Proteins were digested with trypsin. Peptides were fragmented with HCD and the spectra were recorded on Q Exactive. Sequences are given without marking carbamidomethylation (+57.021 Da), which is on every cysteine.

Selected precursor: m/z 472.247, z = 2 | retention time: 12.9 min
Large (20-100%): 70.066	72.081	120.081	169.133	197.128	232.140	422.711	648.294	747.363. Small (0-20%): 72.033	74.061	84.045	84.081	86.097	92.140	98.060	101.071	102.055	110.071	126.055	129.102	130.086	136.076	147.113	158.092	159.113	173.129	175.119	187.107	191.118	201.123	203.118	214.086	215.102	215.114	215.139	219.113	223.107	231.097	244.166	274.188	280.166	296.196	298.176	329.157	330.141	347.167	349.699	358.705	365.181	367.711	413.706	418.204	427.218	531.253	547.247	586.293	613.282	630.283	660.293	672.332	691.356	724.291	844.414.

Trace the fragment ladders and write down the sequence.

A precursor at m/z 472.247 with charge 2+ means a neutral mass of 942.479 Da.

y ladder (C-terminus first), start = water + proton (19.018):
y1 175.119: +156.101 = R
y2 232.140: +57.021 = G
y3 347.167: +115.027 = possibly D
y4 418.204: +71.037 = A
y5 547.247: +129.043 = E
y6 648.294: +101.047 = T
y7 747.363: +99.069 = V
y8 844.414: +97.051 = P
What remains between the final y ion and the whole peptide (MH+)? 99.07 = V

b ions read from the N-terminal end; the starting point is a proton (1.007):
b2 197.128: +196.121 = a gap (could be P + V, in either order)
b3 296.196: +99.068 = V

The steps fix VPVTEA(115.027 Da)GR, where a mass stands for residues that they leave open.

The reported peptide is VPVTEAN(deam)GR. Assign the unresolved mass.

The gap of 115.027 is N(deam), calculated 115.027.
Whole peptide: calculated 942.477 Da, measured 942.479.

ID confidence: 0.99
Interpreted peaks: 175.119 is y1+; 232.140 is y2+; 347.167 is y3+; 418.204 is y4+; 547.247 is y5+; 648.294 is y6+; 747.363 is y7+; 844.414 is y8+; 422.711 is y8++; 197.128 is b2+; 296.196 is b3+; 158.092 is y1-NH3+; 215.114 is y2-NH3+; 329.157 is y3-H2O+; 330.141 is y3-NH3+; 630.283 is y6-H2O+; 365.181 is y7-H2O++; 413.706 is y8-H2O++; 169.133 is a2+; 173.129 is int VT-CO; 201.123 is int VT; 231.097 is int TE; 280.166 is int PVT-H2O; 298.176 is int PVT; 427.218 is int PVTE; 613.282 is int PVTEAN(deam); 70.066 is imm P; 72.081 is imm V; 74.061 is imm T; 84.045 is imm E-H2O; 102.055 is imm E